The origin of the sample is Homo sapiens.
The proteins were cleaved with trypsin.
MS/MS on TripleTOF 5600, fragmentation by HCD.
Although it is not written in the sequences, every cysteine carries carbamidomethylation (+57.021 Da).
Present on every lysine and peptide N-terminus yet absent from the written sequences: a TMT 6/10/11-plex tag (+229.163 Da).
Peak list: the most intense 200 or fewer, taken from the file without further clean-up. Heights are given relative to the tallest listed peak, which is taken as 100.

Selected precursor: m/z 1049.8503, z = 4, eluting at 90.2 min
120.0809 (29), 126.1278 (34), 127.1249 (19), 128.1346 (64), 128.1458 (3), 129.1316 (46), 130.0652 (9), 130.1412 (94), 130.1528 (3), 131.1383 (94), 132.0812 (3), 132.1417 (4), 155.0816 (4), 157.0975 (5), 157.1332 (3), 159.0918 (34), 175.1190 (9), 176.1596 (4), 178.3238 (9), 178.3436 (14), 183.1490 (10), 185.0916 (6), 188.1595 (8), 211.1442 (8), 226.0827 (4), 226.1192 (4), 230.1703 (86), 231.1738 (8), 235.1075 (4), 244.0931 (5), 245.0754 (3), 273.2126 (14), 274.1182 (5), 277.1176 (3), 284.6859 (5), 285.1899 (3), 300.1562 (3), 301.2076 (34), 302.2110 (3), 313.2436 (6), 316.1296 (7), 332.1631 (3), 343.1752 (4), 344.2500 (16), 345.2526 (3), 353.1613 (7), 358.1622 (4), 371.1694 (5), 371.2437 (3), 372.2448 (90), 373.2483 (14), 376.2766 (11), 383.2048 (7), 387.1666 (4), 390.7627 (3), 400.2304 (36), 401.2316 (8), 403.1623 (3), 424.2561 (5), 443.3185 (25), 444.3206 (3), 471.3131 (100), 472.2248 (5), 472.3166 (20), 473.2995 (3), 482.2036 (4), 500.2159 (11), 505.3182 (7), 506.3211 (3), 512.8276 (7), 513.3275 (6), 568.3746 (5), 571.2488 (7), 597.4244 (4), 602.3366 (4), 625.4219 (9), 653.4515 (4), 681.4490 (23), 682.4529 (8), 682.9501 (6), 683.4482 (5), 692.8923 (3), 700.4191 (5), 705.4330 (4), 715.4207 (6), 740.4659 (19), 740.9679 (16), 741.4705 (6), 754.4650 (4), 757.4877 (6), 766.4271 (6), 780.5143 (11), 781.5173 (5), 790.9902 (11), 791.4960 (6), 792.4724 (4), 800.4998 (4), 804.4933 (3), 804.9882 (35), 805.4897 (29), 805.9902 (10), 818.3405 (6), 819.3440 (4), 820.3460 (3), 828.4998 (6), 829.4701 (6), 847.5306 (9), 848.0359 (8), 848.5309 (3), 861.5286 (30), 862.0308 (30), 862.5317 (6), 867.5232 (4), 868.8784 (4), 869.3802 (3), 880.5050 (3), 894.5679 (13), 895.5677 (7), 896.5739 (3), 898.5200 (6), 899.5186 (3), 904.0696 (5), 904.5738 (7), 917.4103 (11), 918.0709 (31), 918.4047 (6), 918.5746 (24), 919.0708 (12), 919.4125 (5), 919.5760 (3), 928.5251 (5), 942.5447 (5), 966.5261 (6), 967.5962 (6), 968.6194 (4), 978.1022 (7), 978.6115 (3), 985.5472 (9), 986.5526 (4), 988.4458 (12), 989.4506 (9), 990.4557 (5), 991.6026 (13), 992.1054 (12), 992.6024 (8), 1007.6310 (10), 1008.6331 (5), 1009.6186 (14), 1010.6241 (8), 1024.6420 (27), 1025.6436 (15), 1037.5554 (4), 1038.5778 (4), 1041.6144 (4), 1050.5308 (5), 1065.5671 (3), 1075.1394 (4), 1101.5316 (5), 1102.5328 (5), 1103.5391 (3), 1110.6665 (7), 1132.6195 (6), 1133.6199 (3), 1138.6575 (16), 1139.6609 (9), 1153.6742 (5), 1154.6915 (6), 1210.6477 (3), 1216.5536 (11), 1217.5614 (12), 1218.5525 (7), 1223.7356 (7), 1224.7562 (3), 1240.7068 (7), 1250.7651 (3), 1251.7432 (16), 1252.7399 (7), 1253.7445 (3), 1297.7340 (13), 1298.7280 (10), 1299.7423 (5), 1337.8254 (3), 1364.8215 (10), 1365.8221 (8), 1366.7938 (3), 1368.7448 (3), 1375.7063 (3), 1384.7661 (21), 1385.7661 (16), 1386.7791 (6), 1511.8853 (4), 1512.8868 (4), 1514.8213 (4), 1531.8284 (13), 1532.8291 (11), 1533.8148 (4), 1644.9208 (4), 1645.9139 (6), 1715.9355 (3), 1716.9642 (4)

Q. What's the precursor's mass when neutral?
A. Using (m/z − 1.00728) × 4, the mass is 4195.372 Da.

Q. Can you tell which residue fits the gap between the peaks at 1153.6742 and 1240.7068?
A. Spacing 87.0326 -> serine (S), residue mass 87.0320.

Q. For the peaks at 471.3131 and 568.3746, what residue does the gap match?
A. gap=97.0615; residue=proline (P); residue mass=97.0528

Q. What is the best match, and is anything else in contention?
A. AAVPIVNLKDELLFPSWEALFSGSEGPLKPGAR (99%)

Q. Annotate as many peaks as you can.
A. 471.3131 [b3], 130.1412 [reporter], 131.1383 [reporter], 372.2448 [b2], 230.1703 [whole tag], 128.1346 [reporter], 129.1316 [reporter], 400.2304 [y4], 804.9882 [b11++], 301.2076 [b1], 159.0918 [imm(W)], 126.1278 [reporter], 918.0709 [b13++], 861.5286 [b12++], 862.0308 [b12++ M+1], 805.4897 [b11++ M+1], 120.0809 [imm(F)], 1024.6420 [y8], 443.3185 [a3], 918.5746 [b13++ M+1], 681.4490 [b5], 1384.7661 [y12], 472.3166 [b3 M+1], 740.4659 [b10++], 127.1249 [reporter], 344.2500 [a2], 1385.7661 [y12 M+1], 740.9679 [b10++ M+1], 1025.6436 [y8 M+1], 373.2483 [b2 M+1], 273.2126 [a1], 1531.8284 [y13], 1297.7340 [y11], 894.5679 [b7], 991.6026 [b14++], 992.1054 [b14++ M+1], 919.0708 [b13++ M+2], 1532.8291 [y13 M+1], 500.2159 [internal-PSWE], 780.5143 [b6], 183.1490 [internal-PI-CO], 805.9902 [b11++ M+2], 1007.6310 [b8], 1298.7280 [y11 M+1], 175.1190 [y1], 625.4219 [internal-GPLK], 682.4529 [b5 M+1], 231.1738 [whole tag M+1], 211.1442 [internal-PI], 401.2316 [y4 M+1], 992.6024 [b14++ M+2], 353.1613 [internal-PSW-H2O], 316.1296 [internal-WE], 512.8276 [y8++], 895.5677 [b7 M+1], 1240.7068 [y10], 571.2488 [internal-PSWEA], 383.2048 [y4-NH3], 757.4877 [y5], 1386.7791 [y12 M+2], 185.0916 [internal-PS], 862.5317 [b12++ M+2], 715.4207 [internal-LKDE], 766.4271 [y13++], 513.3275 [y8++ M+1], 741.4705 [b10++ M+2], 1645.9139 [y14 M+1], 371.1694 [internal-PSW], 424.2561 [internal-PIVN], 568.3746 [b4], 1153.6742 [y9], 700.4191 [internal-NLKD], 781.5173 [b6 M+1], 1299.7423 [y11 M+2], 157.0975 [internal-PS-CO], 1008.6331 [b8 M+1], 274.1182 [internal-SW], 235.1075 [internal-FS], 1075.1394 [b16-NH3++], 155.0816 [internal-GP], 1514.8213 [y13-NH3], 132.1417 [reporter M+1], 226.1192 [internal-PGA], 387.1666 [internal-WEA], 1644.9208 [y14], 602.3366 [internal-KDE], 653.4515 [a5], 358.1622 [internal-DEL], 444.3206 [a3 M+1], 245.0754 [internal-DE], 345.2526 [a2 M+1], 919.5760 [b13++ M+3], 403.1623 [internal-SWE], 1715.9355 [y15], 302.2110 [b1 M+1], 692.8923 [y12++], 896.5739 [b7 M+2]

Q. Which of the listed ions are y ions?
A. y1, y4, y5, y8, y9, y10, y11, y12, y13, y14 and y15.

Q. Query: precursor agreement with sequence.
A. Computed m/z 1049.8486, giving +1.6 ppm error.

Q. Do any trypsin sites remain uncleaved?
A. 1, after K9.

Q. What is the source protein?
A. Collagen alpha-1(XVIII) chain (COL18A1, P39060), residues 1638 to 1670.